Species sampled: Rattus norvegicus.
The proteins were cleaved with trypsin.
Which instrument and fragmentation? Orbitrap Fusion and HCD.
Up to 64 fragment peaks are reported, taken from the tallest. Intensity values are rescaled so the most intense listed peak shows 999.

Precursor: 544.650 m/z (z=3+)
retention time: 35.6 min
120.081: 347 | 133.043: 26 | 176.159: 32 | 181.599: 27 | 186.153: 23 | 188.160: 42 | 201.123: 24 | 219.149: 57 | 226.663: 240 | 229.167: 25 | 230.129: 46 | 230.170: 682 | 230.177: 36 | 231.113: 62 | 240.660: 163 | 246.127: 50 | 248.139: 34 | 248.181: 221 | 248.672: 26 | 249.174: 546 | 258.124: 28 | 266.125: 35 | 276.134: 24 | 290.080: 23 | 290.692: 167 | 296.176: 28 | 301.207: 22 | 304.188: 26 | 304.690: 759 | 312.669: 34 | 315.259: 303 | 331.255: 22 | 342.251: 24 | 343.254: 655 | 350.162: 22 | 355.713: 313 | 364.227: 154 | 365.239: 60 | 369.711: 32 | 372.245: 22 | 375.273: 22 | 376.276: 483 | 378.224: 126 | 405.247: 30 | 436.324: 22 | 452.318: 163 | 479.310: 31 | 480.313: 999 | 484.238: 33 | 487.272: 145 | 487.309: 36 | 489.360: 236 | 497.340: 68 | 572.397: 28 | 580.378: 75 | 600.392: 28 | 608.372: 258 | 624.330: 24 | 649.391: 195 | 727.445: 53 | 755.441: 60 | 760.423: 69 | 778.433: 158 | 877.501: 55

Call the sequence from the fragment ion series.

The precursor sits at m/z 544.650 with charge 3+, so the neutral mass is 1630.928 Da.

y fragments, read from the C-terminus, starting with one water and one proton (19.018):
y1 376.276: +357.258 = K(+229.16)
y2 489.360: +113.084 = L/I
y3 649.391: +160.031 = C(+57.02)
y4 778.433: +129.042 = E
y5 877.501: +99.068 = V
From the last y ion up to MH+: 754.43 = a gap, left open

The b ladder begins at 1.007 (a proton) and is read from the N-terminus:
b1 343.254: +342.247 = L/I with the terminal +229.16
b2 480.313: +137.059 = H
b3 608.372: +128.059 = Q
b4 755.441: +147.069 = F

With a calculated mass of 1630.927 Da, [TMT6plex]-IHQFVEC[Carbamidomethyl]LK[TMT6plex] is the matched peptide. The steps do not tell L from I, so the letters chosen there are not shown by the ladders.

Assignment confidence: 99%
Matched peaks:
120.081	Imm-F
133.043	Imm-C(cam)
230.170	tag ion
240.660	b2++
248.139	internal QF-CO
266.125	internal HQ
276.134	internal QF
290.080	internal EC[Carbamidomethyl]
296.176	b3-NH3++
304.690	b3++
315.259	a1+
343.254	b1+
369.711	b4-NH3++
376.276	y1+
378.224	b4++
452.318	a2+
480.313	b2+
489.360	y2+
580.378	a3+
608.372	b3+
649.391	y3+
727.445	a4+
755.441	b4+
760.423	y4-H2O+
778.433	y4+
877.501	y5+